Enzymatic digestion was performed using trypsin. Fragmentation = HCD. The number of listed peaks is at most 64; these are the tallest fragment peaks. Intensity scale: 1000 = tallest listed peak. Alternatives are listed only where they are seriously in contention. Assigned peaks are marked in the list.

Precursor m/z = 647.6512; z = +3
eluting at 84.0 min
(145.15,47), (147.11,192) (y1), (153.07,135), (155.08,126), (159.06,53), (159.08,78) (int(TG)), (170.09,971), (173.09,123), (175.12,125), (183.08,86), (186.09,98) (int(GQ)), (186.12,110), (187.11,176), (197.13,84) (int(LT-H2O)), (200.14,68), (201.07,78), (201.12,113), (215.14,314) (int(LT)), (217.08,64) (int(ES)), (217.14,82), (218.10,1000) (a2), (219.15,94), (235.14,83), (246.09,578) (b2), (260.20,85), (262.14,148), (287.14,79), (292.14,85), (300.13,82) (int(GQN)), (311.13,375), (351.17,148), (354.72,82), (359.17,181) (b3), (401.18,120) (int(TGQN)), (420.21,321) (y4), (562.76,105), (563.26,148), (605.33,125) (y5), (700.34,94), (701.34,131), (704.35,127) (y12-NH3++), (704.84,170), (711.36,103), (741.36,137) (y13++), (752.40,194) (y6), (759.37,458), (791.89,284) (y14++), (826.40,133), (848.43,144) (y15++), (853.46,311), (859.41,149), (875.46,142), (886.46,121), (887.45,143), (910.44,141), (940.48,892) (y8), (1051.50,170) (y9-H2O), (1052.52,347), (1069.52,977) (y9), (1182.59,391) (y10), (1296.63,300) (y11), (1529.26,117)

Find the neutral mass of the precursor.
That works out to 1939.932 Da: (m/z − 1.00728) × 3.

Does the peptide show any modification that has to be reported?
Yes, this peptide carries carbamidomethylation on K13.

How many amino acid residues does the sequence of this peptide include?
It has 17 residues.

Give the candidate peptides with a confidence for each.
NMLTGQNLESTFK[+57.0215]SGEK, 90%